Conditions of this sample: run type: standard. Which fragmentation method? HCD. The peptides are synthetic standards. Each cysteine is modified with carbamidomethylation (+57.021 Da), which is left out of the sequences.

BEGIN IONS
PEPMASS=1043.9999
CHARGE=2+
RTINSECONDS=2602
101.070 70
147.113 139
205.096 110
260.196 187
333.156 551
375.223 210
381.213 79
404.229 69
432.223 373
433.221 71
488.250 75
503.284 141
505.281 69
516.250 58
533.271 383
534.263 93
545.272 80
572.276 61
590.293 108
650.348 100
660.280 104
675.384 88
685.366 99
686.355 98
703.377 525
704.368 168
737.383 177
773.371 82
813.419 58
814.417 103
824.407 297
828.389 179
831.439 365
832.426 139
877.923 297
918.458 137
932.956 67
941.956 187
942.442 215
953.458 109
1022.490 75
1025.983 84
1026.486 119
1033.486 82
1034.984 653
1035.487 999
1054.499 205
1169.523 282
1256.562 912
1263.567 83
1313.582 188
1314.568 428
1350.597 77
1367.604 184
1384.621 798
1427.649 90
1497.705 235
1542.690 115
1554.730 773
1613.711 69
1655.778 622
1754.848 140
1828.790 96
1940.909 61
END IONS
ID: GFQVTGLQSDTESSFQDLK, 0.99
PTMs: none; Theoretical neutral mass: 2085.9855 Da; Explained intensity: 82%; Bond coverage: 17 of 18; Order taken from the database: G1-F2
Peak identities: prec-17^2 = 1035.487; y11 = 1256.562; y12 = 1384.621; y14 = 1554.730; prec-18^2 = 1034.984; y15 = 1655.778; b3 = 333.156; b7 = 703.377; b5 = 533.271; b4 = 432.223; b8 = 831.439; y7 = 824.407; y16^2 = 877.923; y10 = 1169.523; y13 = 1497.705; y3 = 375.223; y9 = 1054.499; y2 = 260.196; y17^2 = 941.956; y12-17 = 1367.604; y15^2 = 828.389; y6 = 737.383; y4 = 503.284; y16 = 1754.848; y1 = 147.113; b9 = 918.458; b2 = 205.096; y8 = 953.458; b6 = 590.293; b8-17 = 814.417; y5 = 650.348; b7-18 = 685.366; b7-17 = 686.355; a7 = 675.384; b12 = 1263.567; b10 = 1033.486; b13 = 1350.597; imm Q = 101.070; a4 = 404.229; y17-18^2 = 932.956; b6-18 = 572.276; b18 = 1940.909; b8-18 = 813.419; b5-17 = 516.250